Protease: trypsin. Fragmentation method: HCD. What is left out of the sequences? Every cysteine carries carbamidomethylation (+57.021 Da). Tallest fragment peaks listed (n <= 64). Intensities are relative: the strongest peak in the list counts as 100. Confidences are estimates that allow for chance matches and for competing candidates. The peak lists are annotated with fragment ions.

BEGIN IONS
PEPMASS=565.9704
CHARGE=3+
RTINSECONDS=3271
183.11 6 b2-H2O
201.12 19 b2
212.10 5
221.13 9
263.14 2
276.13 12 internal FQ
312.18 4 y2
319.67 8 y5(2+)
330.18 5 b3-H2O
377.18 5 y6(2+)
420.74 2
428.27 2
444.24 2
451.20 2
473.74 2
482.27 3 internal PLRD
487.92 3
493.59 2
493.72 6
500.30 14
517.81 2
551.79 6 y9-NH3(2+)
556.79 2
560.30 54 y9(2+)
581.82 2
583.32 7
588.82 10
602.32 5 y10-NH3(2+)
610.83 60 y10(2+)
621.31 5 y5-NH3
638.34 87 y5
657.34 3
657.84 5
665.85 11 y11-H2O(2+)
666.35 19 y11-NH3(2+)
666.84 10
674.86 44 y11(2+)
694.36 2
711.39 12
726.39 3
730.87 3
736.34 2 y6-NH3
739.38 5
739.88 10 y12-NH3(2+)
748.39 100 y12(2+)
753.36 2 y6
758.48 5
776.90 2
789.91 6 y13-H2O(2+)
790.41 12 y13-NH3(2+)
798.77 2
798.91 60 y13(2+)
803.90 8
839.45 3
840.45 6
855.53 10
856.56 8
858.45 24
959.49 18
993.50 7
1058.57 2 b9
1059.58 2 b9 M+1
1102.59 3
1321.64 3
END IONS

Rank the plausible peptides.
- VTFQTPLRDPQTHR (secure, 99%)

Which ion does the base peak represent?
The peak at m/z 748.39 is y12(2+): the last 12 residues (FQTPLRDPQTHR), charge 2+.

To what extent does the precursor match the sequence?
Taking 565.9690 as the calculated m/z, the error equals +2.4 ppm.

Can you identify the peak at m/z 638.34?
The signal at m/z 638.34 corresponds to y5, namely the last 5 residues (PQTHR), charge 1+.

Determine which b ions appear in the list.
b2 and b9.